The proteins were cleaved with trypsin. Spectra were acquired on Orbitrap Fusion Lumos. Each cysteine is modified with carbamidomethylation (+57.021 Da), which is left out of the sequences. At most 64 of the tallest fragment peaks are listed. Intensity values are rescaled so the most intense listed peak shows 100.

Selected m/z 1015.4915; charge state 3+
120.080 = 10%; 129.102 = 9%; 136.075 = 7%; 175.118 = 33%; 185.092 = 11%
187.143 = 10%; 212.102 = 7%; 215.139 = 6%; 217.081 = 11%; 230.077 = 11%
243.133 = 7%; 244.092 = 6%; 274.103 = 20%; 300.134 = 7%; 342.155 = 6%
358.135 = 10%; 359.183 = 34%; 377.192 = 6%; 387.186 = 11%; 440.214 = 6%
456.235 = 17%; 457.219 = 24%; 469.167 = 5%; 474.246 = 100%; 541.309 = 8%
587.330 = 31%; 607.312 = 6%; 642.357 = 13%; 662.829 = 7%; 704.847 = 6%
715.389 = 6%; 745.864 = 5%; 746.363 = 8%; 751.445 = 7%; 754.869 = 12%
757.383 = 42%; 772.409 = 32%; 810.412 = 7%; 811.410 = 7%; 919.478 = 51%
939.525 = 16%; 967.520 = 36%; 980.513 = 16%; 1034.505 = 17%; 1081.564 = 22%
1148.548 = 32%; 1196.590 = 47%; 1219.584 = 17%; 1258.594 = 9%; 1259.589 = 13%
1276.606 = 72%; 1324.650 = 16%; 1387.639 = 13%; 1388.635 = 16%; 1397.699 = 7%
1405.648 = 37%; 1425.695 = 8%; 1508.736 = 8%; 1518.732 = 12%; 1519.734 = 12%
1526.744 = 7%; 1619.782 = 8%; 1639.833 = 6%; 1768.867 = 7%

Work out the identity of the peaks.
120.080 = Imm-F, 175.118 = y1, 187.143 = int(TL-28), 215.139 = int(TL), 217.081 = b2, 230.077 = int(ND), 243.133 = int(LE), 244.092 = int(DQ), 274.103 = b3, 300.134 = int(PW[+15.9949]), 358.135 = int(NDQ), 359.183 = y2-18, 377.192 = y2, 387.186 = b4, 440.214 = int(DPIN), 456.235 = y3-18, 457.219 = y3-17, 474.246 = y3, 587.330 = y4, 642.357 = b6, 662.829 = b12^2, 715.389 = y5, 754.869 = b14-18^2, 757.383 = b7, 772.409 = y6, 811.410 = b15-18^2, 919.478 = y7, 939.525 = a9, 967.520 = b9, 1034.505 = y8, 1081.564 = b10, 1148.548 = y9, 1196.590 = b11, 1219.584 = y10, 1258.594 = y11-18, 1259.589 = y11-17, 1276.606 = y11, 1324.650 = b12, 1387.639 = y12-18, 1388.635 = y12-18 isotope, 1397.699 = a13, 1405.648 = y12, 1425.695 = b13, 1508.736 = b14-18, 1518.732 = y13, 1519.734 = y13 isotope, 1526.744 = b14, 1619.782 = y14, 1639.833 = b15, 1768.867 = b16

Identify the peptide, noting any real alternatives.
* TDGLVRDPINDQTTLEGANDFGQLPW[+15.9949]R, strong

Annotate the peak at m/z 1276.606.
The peak at m/z 1276.606 is the ion y11, which here means the last 11 residues (GANDFGQLPWR), charge 1+.